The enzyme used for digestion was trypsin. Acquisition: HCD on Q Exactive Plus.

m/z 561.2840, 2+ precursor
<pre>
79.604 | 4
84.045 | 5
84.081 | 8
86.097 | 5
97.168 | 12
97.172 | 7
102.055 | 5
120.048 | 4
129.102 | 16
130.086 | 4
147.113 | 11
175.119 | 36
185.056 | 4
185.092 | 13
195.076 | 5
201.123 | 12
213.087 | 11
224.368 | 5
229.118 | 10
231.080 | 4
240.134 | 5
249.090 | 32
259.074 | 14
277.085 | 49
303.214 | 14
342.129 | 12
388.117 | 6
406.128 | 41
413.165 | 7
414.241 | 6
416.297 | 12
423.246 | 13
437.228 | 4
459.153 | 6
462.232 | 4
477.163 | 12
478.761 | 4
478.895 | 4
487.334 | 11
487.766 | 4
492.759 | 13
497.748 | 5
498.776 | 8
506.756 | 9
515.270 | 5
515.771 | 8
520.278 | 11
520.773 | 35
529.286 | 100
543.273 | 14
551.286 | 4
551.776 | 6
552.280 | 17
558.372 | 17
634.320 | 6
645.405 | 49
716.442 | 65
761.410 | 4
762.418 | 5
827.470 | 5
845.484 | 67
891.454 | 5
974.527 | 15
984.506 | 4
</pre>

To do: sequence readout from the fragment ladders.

Neutral mass 1120.553 Da (precursor m/z 561.2840, 2+).

y series, reading in from the C-terminus, initial value water plus a proton (19.018):
y1 175.119: +156.101 = R
y2 303.214: +128.095 = K
y3 416.297: +113.083 = L/I
y4 487.334: +71.037 = A
y5 558.372: +71.038 = A
y6 645.405: +87.033 = S
y7 716.442: +71.037 = A
y8 845.484: +129.042 = E
y9 974.527: +129.043 = E
Subtract the last y ion from the whole peptide (MH+): 147.03 = M(+15.99)

In the b series, reading runs from the N-terminus and begins at a proton (1.007):
b2 277.085: +276.078 = possibly E + M(+15.99) (order not shown)
b3 406.128: +129.043 = E
b4 477.163: +71.035 = A

For the matched peptide, M(+15.99)EEASAAIKR, the calculated mass is 1120.555 Da. Note that the steps do not separate L from I.

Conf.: 99%
Fragment matches: 84.045 [immonium E-H2O], 84.081 [immonium K-NH3], 86.097 [immonium L/I], 102.055 [immonium E], 120.048 [a1], 175.119 [y1], 213.087 [b2-CH4SO], 249.090 [a2], 259.074 [b2-H2O], 277.085 [b2], 303.214 [y2], 342.129 [b3-CH4SO], 388.117 [b3-H2O], 406.128 [b3], 413.165 [b4-CH4SO], 414.241 [y8-H2O²⁺], 416.297 [y3], 423.246 [y8²⁺], 459.153 [b4-H2O], 477.163 [b4], 478.761 [y9-H2O²⁺], 487.334 [y4], 487.766 [y9²⁺], 529.286 [precursor-CH4SO²⁺], 552.280 [precursor-H2O²⁺], 558.372 [y5], 645.405 [y6], 716.442 [y7], 827.470 [y8-H2O], 845.484 [y8], 974.527 [y9]